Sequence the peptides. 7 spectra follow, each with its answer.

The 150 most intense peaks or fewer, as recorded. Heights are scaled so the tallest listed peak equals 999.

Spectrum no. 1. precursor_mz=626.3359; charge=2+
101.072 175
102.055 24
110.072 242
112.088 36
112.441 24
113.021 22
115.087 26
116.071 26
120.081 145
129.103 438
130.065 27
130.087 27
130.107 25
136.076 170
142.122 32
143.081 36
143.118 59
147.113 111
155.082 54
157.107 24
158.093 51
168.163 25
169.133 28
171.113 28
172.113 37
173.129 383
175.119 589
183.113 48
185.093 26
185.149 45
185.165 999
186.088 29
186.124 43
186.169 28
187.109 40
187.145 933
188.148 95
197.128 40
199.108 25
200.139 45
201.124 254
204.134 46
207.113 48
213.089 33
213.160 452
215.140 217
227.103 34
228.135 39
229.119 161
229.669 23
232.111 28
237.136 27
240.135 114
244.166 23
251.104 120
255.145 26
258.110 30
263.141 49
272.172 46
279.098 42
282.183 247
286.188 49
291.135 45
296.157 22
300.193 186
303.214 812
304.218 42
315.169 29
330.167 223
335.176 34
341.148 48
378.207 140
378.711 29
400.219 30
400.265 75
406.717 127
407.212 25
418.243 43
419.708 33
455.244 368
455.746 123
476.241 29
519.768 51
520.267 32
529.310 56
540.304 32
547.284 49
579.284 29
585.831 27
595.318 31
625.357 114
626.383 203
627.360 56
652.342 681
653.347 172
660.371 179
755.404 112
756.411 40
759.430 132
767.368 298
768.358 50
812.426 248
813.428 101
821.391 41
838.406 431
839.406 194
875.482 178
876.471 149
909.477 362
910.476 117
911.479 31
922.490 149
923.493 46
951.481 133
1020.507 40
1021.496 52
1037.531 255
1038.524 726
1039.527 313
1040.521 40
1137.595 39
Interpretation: TIDYVIEDKR
Match probability: 99%
Modifications: none; Elemental formula: C55H90N14O19; Mass error: +5.3 ppm
Annotated peaks:
| m/z | ion |
|---|---|
| 102.055 | immonium E |
| 112.088 | immonium R-NH3 |
| 136.076 | immonium Y |
| 157.107 | y1-H2O |
| 158.093 | y1-NH3 |
| 175.119 | y1 |
| 187.145 | a2 |
| 188.148 | a2 isotope |
| 197.128 | b2-H2O |
| 215.140 | b2 |
| 286.188 | y2-NH3 |
| 303.214 | y2 |
| 304.218 | y2 isotope |
| 330.167 | b3 |
| 418.243 | y3 |
| 547.284 | y4 |
| 660.371 | y5 |
| 759.430 | y6 |
| 922.490 | y7 |
| 923.493 | y7 isotope |
| 1020.507 | y8-NH3 |
| 1037.531 | y8 |

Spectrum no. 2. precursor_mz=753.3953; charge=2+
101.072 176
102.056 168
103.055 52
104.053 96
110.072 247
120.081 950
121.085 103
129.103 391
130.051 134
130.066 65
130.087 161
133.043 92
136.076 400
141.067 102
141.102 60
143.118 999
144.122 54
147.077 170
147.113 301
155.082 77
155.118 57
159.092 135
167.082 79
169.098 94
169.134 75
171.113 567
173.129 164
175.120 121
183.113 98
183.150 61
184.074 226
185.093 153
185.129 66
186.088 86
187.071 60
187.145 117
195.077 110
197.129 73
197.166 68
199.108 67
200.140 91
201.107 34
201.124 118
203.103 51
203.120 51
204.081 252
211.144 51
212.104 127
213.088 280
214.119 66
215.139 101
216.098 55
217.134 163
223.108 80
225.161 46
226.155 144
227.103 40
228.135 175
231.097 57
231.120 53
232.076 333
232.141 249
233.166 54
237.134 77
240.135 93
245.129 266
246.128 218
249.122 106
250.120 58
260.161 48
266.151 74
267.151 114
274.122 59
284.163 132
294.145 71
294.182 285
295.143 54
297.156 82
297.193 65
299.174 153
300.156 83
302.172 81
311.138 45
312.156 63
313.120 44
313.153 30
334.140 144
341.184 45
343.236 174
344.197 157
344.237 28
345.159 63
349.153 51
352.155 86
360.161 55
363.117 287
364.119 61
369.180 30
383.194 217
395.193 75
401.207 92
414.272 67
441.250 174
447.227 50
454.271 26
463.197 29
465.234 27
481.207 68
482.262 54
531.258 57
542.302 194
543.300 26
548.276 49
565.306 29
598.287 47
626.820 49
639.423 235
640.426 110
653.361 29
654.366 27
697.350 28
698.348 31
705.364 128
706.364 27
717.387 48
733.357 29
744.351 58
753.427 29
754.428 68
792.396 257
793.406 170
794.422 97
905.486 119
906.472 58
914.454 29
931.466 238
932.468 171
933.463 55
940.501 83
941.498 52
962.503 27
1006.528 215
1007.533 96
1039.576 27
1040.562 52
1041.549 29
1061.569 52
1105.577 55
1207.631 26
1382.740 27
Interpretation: GIETVTLSYTFFK
Match probability: 99%
Modifications: none; Elemental formula: C72H108N14O21; Mass error: -3.5 ppm
Annotated peaks:
| m/z | ion |
|---|---|
| 102.056 | immonium E |
| 120.081 | immonium F |
| 121.085 | immonium F isotope |
| 129.103 | y1-H2O |
| 130.087 | y1-NH3 |
| 136.076 | immonium Y |
| 143.118 | a2 |
| 144.122 | a2 isotope |
| 147.113 | y1 |
| 171.113 | b2 |
| 284.163 | int TVT-H2O |
| 294.182 | y2 |
| 300.156 | b3 |
| 302.172 | int TVT |
| 383.194 | b4-H2O |
| 401.207 | b4 |
| 441.250 | y3 |
| 465.234 | int TLSY |
| 482.262 | b5-H2O |
| 542.302 | y4 |
| 705.364 | y5 |
| 706.364 | y5 isotope |
| 792.396 | y6 |
| 793.406 | y6 isotope |
| 905.486 | y7 |
| 1006.528 | y8 |
| 1007.533 | y8 isotope |

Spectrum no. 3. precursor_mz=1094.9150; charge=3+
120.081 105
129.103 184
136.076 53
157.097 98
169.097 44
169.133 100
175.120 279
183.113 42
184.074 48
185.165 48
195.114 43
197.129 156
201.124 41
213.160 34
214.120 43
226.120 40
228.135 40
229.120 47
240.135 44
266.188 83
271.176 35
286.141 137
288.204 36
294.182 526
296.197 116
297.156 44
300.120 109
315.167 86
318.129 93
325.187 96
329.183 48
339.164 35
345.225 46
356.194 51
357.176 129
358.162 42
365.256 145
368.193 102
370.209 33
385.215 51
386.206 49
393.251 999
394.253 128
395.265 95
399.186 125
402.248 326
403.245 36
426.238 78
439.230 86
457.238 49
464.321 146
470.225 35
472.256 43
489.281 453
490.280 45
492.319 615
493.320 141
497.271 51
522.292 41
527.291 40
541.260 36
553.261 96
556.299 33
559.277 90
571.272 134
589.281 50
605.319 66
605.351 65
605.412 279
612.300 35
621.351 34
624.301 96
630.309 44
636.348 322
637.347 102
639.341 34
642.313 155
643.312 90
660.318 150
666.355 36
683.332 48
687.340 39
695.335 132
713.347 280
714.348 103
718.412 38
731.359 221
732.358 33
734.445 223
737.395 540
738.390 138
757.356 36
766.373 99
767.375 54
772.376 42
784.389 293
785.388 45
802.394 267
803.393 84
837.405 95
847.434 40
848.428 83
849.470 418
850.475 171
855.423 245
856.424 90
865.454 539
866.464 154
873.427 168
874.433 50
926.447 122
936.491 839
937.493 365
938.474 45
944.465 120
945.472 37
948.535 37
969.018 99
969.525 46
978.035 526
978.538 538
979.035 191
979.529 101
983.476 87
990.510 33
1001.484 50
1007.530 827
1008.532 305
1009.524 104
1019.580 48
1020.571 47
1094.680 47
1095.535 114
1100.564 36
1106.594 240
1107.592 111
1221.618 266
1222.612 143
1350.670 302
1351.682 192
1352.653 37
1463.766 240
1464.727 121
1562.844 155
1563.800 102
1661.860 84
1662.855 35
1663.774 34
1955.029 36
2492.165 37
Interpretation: TDTVTAAAAAAGVEVPPVVVIEDVAAQTFSGGIR
Match probability: 99%
Modifications: none; Elemental formula: C144H236N38O49; Mass error: +2.7 ppm
Annotated peaks:
| m/z | ion |
|---|---|
| 120.081 | immonium F |
| 129.103 | int GV-CO |
| 157.097 | int GV |
| 169.133 | int VP-CO |
| 175.120 | y1 |
| 183.113 | int TV-H2O |
| 185.165 | int VI-CO |
| 195.114 | int PP |
| 197.129 | int VP |
| 201.124 | int TV |
| 213.160 | int VI |
| 214.120 | int AAA |
| 228.135 | int AGV |
| 229.120 | int VE |
| 271.176 | y2-NH3 |
| 286.141 | int GVE |
| 288.204 | y2 |
| 294.182 | int VPP |
| 296.197 | int PVV |
| 300.120 | b3-H2O |
| 315.167 | int TAAA |
| 318.129 | b3 |
| 345.225 | y3 |
| 357.176 | int AGVE |
| 358.162 | int IED |
| 370.209 | int VAAQ |
| 385.215 | y4-NH3 |
| 393.251 | int VPPV |
| 394.253 | int VPPV isotope |
| 395.265 | int PVVV |
| 399.186 | b4-H2O |
| 402.248 | y4 |
| 472.256 | y5-NH3 |
| 489.281 | y5 |
| 490.280 | y5 isotope |
| 492.319 | int PPVVV |
| 493.320 | int PPVVV isotope |
| 571.272 | b6-H2O |
| 589.281 | b6 |
| 636.348 | y6 |
| 637.347 | y6 isotope |
| 642.313 | b7-H2O |
| 643.312 | b7-H2O isotope |
| 660.318 | b7 |
| 713.347 | b8-H2O |
| 714.348 | b8-H2O isotope |
| 731.359 | b8 |
| 732.358 | b8 isotope |
| 737.395 | y7 |
| 784.389 | b9-H2O |
| 785.388 | b9-H2O isotope |
| 802.394 | b9 |
| 803.393 | b9 isotope |
| 847.434 | y8-H2O |
| 848.428 | y8-NH3 |
| 855.423 | b10-H2O |
| 856.424 | b10-H2O isotope |
| 865.454 | y8 |
| 866.464 | y8 isotope |
| 873.427 | b10 |
| 874.433 | b10 isotope |
| 926.447 | b11-H2O |
| 936.491 | y9 |
| 937.493 | y9 isotope |
| 944.465 | b11 |
| 945.472 | b11 isotope |
| 969.018 | y19-H2O++ |
| 969.525 | y19-H2O++ isotope |
| 978.035 | y19++ |
| 978.538 | y19++ isotope |
| 979.035 | y19++ 2nd isotope |
| 979.529 | y19++ 3rd isotope |
| 983.476 | b12-H2O |
| 990.510 | y10-NH3 |
| 1001.484 | b12 |
| 1007.530 | y10 |
| 1008.532 | y10 isotope |
| 1100.564 | b13 |
| 1106.594 | y11 |
| 1107.592 | y11 isotope |
| 1221.618 | y12 |
| 1222.612 | y12 isotope |
| 1350.670 | y13 |
| 1351.682 | y13 isotope |
| 1463.766 | y14 |
| 1562.844 | y15 |
| 1661.860 | y16 |
| 1662.855 | y16 isotope |
| 1955.029 | y19 |

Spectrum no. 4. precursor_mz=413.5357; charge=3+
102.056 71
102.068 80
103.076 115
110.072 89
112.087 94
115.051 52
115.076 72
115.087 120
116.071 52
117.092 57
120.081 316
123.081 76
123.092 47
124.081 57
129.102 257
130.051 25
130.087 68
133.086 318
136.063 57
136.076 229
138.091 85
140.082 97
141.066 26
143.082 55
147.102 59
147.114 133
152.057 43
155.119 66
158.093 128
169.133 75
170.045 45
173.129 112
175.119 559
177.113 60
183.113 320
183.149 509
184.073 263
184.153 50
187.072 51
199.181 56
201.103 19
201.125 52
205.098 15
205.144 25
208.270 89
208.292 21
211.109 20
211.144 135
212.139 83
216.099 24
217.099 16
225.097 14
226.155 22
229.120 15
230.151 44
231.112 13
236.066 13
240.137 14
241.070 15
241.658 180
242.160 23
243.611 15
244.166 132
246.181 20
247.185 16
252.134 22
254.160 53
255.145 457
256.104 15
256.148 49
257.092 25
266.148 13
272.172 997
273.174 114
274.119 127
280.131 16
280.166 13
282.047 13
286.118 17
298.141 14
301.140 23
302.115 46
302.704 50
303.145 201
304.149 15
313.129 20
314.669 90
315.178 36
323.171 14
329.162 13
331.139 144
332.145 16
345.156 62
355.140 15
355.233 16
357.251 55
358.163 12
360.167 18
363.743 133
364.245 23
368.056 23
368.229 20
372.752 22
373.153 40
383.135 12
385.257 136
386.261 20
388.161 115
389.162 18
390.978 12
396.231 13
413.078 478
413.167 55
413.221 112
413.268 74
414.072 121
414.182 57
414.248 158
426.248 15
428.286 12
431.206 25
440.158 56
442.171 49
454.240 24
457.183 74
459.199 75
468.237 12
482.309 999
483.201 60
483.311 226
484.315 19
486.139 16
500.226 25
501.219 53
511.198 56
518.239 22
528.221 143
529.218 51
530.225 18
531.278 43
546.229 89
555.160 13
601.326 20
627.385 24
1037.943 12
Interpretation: NS(+79.97)FGASLPIPR
Match probability: 98%
Modifications: phosphorylation on S2; Elemental formula: C52H84N15O18P; Mass error: -0.3 ppm
Annotated peaks:
| m/z | ion |
|---|---|
| 112.087 | immonium R-NH3 |
| 120.081 | immonium F |
| 158.093 | y1-NH3 |
| 173.129 | int SL-CO |
| 175.119 | y1 |
| 183.113 | int SL-H2O |
| 183.149 | int LP-CO |
| 184.073 | b2-H3PO4 |
| 184.153 | int LP-CO isotope |
| 201.125 | int SL |
| 205.098 | int FG |
| 211.144 | int LP |
| 216.099 | int GAS |
| 241.658 | y4++ |
| 242.160 | y4++ isotope |
| 254.160 | y2-H2O |
| 255.145 | y2-NH3 |
| 256.148 | y2-NH3 isotope |
| 272.172 | y2 |
| 273.174 | y2 isotope |
| 282.047 | b2 |
| 331.139 | b3-H3PO4 |
| 332.145 | b3-H3PO4 isotope |
| 368.229 | y3-NH3 |
| 385.257 | y3 |
| 386.261 | y3 isotope |
| 388.161 | b4-H3PO4 |
| 389.162 | b4-H3PO4 isotope |
| 459.199 | b5-H3PO4 |
| 482.309 | y4 |
| 483.311 | y4 isotope |
| 484.315 | y4 2nd isotope |
| 486.139 | b4 |
| 546.229 | b6-H3PO4 |

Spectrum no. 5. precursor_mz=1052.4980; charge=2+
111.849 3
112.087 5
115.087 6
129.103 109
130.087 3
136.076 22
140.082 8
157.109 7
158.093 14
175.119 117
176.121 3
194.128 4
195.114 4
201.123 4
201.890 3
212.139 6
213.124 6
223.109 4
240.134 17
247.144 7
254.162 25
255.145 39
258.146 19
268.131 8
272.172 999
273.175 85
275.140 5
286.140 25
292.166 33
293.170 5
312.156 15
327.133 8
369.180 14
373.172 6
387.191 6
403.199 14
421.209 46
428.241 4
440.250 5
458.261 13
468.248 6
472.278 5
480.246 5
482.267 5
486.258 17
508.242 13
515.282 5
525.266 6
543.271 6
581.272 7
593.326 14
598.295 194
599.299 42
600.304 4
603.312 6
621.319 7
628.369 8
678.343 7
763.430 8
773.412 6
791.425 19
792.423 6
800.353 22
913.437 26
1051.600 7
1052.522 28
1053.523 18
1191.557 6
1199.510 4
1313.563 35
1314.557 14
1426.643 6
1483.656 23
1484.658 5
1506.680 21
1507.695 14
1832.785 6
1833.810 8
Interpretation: YKESLGLGGGNDLSDPNDPR
Match probability: 99%
Modifications: none; Elemental formula: C88H138N26O34; Mass error: -2.6 ppm
Annotated peaks:
| m/z | ion |
|---|---|
| 112.087 | immonium R-NH3 |
| 136.076 | immonium Y |
| 157.109 | y1-H2O |
| 158.093 | y1-NH3 |
| 175.119 | y1 |
| 176.121 | y1 isotope |
| 201.123 | int SL |
| 240.134 | int KE-H2O |
| 254.162 | y2-H2O |
| 255.145 | y2-NH3 |
| 258.146 | int KE |
| 272.172 | y2 |
| 273.175 | y2 isotope |
| 275.140 | b2-NH3 |
| 292.166 | b2 |
| 293.170 | b2 isotope |
| 403.199 | b3-H2O |
| 421.209 | b3 |
| 458.261 | int KESL |
| 480.246 | a4 |
| 508.242 | b4 |
| 581.272 | y5-NH3 |
| 593.326 | a5 |
| 598.295 | y5 |
| 599.299 | y5 isotope |
| 600.304 | y5 2nd isotope |
| 603.312 | b5-H2O |
| 621.319 | b5 |
| 678.343 | b6 |
| 763.430 | a7 |
| 773.412 | b7-H2O |
| 791.425 | b7 |
| 792.423 | b7 isotope |
| 800.353 | y7 |
| 913.437 | y8 |
| 1191.557 | b12 |
| 1313.563 | y13 |
| 1314.557 | y13 isotope |
| 1426.643 | y14 |

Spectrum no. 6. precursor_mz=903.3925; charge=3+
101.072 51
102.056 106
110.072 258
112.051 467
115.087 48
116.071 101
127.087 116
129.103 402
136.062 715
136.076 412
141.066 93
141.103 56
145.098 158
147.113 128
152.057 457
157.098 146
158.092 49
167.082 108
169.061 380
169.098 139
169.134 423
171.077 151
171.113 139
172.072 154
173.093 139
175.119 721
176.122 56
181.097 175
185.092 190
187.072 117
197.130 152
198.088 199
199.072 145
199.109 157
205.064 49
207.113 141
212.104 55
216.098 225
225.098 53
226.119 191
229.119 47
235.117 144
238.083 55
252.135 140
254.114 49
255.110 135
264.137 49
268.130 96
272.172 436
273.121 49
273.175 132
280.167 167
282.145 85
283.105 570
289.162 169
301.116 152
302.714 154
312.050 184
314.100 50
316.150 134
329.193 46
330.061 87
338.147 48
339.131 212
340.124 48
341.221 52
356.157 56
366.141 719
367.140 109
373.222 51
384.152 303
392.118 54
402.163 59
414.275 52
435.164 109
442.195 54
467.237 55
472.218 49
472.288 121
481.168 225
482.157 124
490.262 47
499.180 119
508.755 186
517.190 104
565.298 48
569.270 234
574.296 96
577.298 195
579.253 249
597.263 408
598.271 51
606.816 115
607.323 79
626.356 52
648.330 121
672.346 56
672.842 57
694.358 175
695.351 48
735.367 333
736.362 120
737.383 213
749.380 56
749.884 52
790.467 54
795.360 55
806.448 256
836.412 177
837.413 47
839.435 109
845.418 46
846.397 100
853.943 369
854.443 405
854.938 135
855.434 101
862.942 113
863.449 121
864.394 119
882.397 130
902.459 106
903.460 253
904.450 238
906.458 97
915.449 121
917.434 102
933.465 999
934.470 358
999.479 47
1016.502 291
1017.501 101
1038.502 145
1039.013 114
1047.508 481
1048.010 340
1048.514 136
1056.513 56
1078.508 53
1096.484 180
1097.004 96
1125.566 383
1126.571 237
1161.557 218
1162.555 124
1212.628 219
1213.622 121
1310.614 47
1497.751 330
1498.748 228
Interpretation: EGNTDPSSTSHPTSPVT(+79.97)PTSASSLDR
Match probability: 98%
Modifications: phosphorylation on T17; Elemental formula: C106H171N32O49P; Mass error: -2.0 ppm
Annotated peaks:
| m/z | ion |
|---|---|
| 102.056 | a1 |
| 110.072 | immonium H |
| 158.092 | y1-NH3 |
| 169.061 | b2-H2O |
| 175.119 | y1 |
| 176.122 | y1 isotope |
| 187.072 | b2 |
| 273.121 | a3 |
| 283.105 | b3-H2O |
| 301.116 | b3 |
| 316.150 | int SLD |
| 384.152 | b4-H2O |
| 402.163 | b4 |
| 467.237 | y9++ |
| 490.262 | y4 |
| 499.180 | b5-H2O |
| 508.755 | y10-H3PO4++ |
| 517.190 | b5 |
| 577.298 | y5 |
| 597.263 | int PSSTSH |
| 598.271 | int PSSTSH isotope |
| 606.816 | y12-H3PO4++ |
| 607.323 | y12-H3PO4++ isotope |
| 648.330 | y6 |
| 735.367 | y7 |
| 749.380 | y15-H3PO4++ |
| 749.884 | y15-H3PO4++ isotope |
| 836.412 | y8 |
| 837.413 | y8 isotope |
| 915.449 | y9-H2O |
| 933.465 | y9 |
| 934.470 | y9 isotope |
| 1016.502 | y10-H3PO4 |
| 1017.501 | y10-H3PO4 isotope |
| 1047.508 | y21-H3PO4++ |
| 1048.010 | y21-H3PO4++ isotope |
| 1048.514 | y21-H3PO4++ 2nd isotope |
| 1212.628 | y12-H3PO4 |
| 1213.622 | y12-H3PO4 isotope |
| 1310.614 | y12 |
| 1497.751 | y15-H3PO4 |
| 1498.748 | y15-H3PO4 isotope |

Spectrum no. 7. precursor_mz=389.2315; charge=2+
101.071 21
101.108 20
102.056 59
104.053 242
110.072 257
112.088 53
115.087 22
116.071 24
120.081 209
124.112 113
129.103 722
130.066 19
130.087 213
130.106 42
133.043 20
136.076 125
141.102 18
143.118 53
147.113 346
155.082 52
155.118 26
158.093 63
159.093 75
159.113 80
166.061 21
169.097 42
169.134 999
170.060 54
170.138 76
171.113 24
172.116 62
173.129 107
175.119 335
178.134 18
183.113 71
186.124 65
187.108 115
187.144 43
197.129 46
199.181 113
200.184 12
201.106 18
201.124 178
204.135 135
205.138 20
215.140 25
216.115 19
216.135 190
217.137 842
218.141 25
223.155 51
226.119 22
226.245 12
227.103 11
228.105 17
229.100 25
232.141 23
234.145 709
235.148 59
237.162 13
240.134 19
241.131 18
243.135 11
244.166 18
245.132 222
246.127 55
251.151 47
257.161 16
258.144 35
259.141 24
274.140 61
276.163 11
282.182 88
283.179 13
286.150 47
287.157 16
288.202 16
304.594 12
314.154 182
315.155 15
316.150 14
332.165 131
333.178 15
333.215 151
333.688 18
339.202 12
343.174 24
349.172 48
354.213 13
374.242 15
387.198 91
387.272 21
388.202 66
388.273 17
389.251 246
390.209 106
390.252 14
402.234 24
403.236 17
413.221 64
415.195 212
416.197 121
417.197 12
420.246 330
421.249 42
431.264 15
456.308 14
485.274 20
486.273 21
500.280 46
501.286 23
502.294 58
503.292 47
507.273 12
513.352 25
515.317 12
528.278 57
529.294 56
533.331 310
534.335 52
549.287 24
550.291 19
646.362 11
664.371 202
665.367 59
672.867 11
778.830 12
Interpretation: IMISVSK
Match probability: 99%
Modifications: none; Elemental formula: C34H64N8O10S; Mass error: +2.4 ppm
Annotated peaks:
| m/z | ion |
|---|---|
| 101.108 | immonium K |
| 104.053 | immonium M |
| 129.103 | y1-H2O |
| 130.087 | y1-NH3 |
| 130.106 | y1-H2O isotope |
| 147.113 | y1 |
| 216.135 | y2-H2O |
| 217.137 | a2 |
| 218.141 | a2 isotope |
| 234.145 | y2 |
| 235.148 | y2 isotope |
| 245.132 | b2 |
| 274.140 | int SVS |
| 314.154 | int MIS-H2O |
| 315.155 | int MIS-H2O isotope |
| 332.165 | int MIS |
| 333.215 | y3 |
| 402.234 | y4-H2O |
| 420.246 | y4 |
| 421.249 | y4 isotope |
| 515.317 | y5-H2O |
| 533.331 | y5 |
| 534.335 | y5 isotope |
| 646.362 | y6-H2O |
| 664.371 | y6 |

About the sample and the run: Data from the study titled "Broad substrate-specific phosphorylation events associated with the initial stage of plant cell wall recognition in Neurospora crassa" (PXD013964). The sample material stems from Neurospora crassa. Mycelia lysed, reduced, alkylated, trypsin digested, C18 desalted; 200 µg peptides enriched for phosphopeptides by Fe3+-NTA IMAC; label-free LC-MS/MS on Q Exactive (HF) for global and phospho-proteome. enzyme=trypsin.